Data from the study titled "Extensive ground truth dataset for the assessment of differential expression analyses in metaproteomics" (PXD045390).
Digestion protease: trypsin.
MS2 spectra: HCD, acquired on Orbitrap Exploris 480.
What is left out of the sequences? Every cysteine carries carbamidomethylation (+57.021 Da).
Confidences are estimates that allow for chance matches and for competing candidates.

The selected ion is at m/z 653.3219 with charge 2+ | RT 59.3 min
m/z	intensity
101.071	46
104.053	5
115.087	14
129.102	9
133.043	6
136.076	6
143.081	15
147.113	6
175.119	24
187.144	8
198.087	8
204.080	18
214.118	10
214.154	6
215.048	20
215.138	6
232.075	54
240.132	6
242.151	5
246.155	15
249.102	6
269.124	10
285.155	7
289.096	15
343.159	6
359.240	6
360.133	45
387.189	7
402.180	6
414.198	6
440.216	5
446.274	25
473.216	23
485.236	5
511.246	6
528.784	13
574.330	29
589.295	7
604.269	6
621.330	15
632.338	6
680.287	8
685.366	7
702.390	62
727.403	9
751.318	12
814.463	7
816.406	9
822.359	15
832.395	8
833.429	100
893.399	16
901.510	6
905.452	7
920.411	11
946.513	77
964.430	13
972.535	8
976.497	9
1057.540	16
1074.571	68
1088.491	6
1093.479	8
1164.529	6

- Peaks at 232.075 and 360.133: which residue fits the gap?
  The gap amounts to 128.058; the matching residue is glutamine (Q) at residue mass 128.059.

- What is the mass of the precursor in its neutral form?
  1304.629 Da = 2 × (m/z − 1.00728).

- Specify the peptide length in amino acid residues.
  Residues: 11.

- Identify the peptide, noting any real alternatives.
  ACQLMQQSLAR
Probability: 99%
Next best: none found

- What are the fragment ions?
  y1+ 175.119; y2+ 246.155; y3+ 359.240; y4+ 446.274; y5+ 574.330; y6+ 702.390; y7+ 833.429; y8+ 946.513; y9+ 1074.571; b2+ 232.075; b3+ 360.133; b4+ 473.216; y6-NH3+ 685.366; y7-NH3+ 816.406; y9-NH3+ 1057.540; y9-H2O++ 528.784; a2+ 204.080; internal-QL-CO 214.154; internal-QL 242.151; internal-CQ 289.096; internal-CQL 402.180; imm(Q) 101.071; imm(M) 104.053; imm(C(cam)) 133.043
Apparently also in the isolation window: AAAM[Oxidation]NGWIDGER, charge 2, m/z 653.80; its peaks: b2+ 143.081; b3+ 214.118; y5+ 589.295; y7+ 832.395; y9+ 1093.479